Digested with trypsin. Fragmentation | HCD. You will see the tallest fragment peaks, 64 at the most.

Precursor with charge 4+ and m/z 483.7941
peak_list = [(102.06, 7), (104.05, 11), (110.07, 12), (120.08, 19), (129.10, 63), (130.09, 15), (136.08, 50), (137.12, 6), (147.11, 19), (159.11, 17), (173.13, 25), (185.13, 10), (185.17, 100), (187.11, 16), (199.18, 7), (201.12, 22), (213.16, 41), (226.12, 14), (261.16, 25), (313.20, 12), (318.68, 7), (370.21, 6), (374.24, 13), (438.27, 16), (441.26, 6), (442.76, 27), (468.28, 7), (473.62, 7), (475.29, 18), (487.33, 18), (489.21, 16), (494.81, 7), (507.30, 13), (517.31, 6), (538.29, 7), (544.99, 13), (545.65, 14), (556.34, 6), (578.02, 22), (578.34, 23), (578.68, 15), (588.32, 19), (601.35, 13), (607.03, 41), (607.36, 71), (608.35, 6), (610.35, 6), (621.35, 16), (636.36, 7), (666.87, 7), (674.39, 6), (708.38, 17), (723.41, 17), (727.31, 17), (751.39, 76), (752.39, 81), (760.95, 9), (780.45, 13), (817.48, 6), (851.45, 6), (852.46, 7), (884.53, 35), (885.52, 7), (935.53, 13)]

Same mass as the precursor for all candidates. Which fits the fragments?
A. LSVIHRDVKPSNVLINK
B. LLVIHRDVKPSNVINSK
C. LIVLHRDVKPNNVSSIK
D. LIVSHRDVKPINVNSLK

Answer: A (LSVIHRDVKPSNVLINK). Count of matched b and y ions: 13 for A, 3 for B, 2 for C and 7 for D.

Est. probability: 99%
Assignments:
607.36,y16+++ isotope
129.10,y1-H2O+
607.03,y16+++
884.53,y8+
442.76,y8++
261.16,y2+
173.13,a2+
578.02,y15+++
201.12,b2+
147.11,y1+
487.33,y4+
723.41,b13++
130.09,y1-NH3+
374.24,y3+
507.30,y13+++
544.99,y14+++
110.07,immonium H
608.35,b11-NH3++
556.34,y10++